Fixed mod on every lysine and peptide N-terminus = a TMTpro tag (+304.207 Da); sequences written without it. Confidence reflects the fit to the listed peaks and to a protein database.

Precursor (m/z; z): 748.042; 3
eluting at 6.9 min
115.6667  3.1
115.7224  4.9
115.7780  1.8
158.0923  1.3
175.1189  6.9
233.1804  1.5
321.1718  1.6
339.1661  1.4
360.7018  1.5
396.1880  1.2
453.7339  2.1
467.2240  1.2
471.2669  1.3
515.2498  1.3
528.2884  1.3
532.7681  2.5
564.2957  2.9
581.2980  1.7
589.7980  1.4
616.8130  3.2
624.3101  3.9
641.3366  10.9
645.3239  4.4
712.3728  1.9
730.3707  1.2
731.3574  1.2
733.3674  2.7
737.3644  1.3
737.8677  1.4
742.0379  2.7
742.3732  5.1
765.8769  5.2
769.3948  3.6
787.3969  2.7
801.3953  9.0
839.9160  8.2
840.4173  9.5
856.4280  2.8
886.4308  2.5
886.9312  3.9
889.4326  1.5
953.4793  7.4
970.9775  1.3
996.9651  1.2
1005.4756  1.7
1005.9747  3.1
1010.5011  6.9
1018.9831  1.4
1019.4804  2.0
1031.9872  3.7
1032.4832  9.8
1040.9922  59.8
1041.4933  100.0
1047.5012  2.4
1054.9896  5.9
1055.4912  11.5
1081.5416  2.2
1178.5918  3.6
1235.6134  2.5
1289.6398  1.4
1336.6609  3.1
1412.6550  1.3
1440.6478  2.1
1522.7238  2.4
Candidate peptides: {"SGDRGETGPAGPSGAP(ox)GPAGAR": "very likely, 90%"}
Mods: oxidation on P16
Molecular formula: C85[13C]7H149N29[15N]2O34
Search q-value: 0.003
Taxon: Mus musculus
Peak assignments: 158.0923 (y1-NH3) | 175.1189 (y1) | 321.1718 (y7++) | 339.1661 (internal AP(ox)GP) | 360.7018 (b4++) | 396.1880 (internal P(ox)GPAG) | 453.7339 (b6++) | 467.2240 (internal PAGPSG) | 471.2669 (y5) | 528.2884 (y6) | 532.7681 (b8++) | 564.2957 (b3) | 581.2980 (b9++) | 589.7980 (y14++) | 616.8130 (b10++) | 624.3101 (y7-NH3) | 641.3366 (y7) | 645.3239 (b11++) | 712.3728 (y8) | 737.3644 (b13++) | 737.8677 (b13++ isotope) | 742.0379 (precursor-H2O+++) | 742.3732 (precursor-NH3+++) | 765.8769 (b14++) | 769.3948 (y9) | 801.3953 (b15++) | 839.9160 (y19++) | 840.4173 (y19++ isotope) | 856.4280 (y10) | 886.4308 (b17++) | 886.9312 (b17++ isotope) | 889.4326 (b6-NH3) | 953.4793 (y11) | 1010.5011 (y12) | 1047.5012 (b8-NH3) | 1081.5416 (y13) | 1178.5918 (y14) | 1235.6134 (y15) | 1289.6398 (b11) | 1336.6609 (y16) | 1522.7238 (y18)

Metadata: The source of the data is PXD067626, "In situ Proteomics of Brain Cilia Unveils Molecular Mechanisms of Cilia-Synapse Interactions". organism=Mus musculus. The sample: extract: streptavidin-enriched biotinylated proteins; fraction: fraction 4. Peptides were generated by digestion with trypsin. Acquired with HCD fragmentation.